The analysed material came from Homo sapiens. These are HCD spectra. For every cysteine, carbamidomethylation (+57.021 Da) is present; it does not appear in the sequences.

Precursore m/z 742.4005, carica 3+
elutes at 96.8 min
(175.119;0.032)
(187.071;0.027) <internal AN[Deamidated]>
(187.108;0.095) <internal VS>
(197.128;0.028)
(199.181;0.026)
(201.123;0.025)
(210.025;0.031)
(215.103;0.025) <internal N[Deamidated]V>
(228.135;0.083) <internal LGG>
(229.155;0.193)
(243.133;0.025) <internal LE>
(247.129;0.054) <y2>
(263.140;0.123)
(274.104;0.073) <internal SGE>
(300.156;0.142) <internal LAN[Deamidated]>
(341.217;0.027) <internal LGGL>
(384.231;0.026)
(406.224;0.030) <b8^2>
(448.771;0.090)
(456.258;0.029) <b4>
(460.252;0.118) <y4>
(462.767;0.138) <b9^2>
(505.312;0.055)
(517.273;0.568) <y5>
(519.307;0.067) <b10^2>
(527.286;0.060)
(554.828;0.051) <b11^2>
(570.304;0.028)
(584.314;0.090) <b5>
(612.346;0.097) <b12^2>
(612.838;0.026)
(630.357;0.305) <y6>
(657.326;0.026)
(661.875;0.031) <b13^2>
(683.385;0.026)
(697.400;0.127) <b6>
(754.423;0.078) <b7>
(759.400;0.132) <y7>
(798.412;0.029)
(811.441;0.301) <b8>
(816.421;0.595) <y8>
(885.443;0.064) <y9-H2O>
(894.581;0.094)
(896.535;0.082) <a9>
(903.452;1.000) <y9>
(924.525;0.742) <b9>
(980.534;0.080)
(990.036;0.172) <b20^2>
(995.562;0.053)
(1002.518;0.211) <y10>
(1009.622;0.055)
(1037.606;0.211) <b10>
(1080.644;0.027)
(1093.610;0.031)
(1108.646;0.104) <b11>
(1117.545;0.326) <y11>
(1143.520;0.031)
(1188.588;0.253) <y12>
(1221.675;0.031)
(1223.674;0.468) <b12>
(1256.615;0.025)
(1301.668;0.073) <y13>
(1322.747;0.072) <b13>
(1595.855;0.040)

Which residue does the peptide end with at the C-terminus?
It is aspartate (D).

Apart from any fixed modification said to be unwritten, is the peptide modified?
Yes, record deamidation on N12.

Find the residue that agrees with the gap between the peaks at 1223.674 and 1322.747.
That is a gap of 99.073, so it matches valine (V) (residue mass 99.068).

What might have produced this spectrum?
GRLEQLGGLLAN[Deamidated]VSGELGGRLD (0.99)

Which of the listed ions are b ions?
b4, b5, b6, b7, b8, b9, b10, b11, b12, b13 and b20.

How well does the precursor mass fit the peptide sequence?
theoretical_mz=742.4010; error=-0.7 ppm.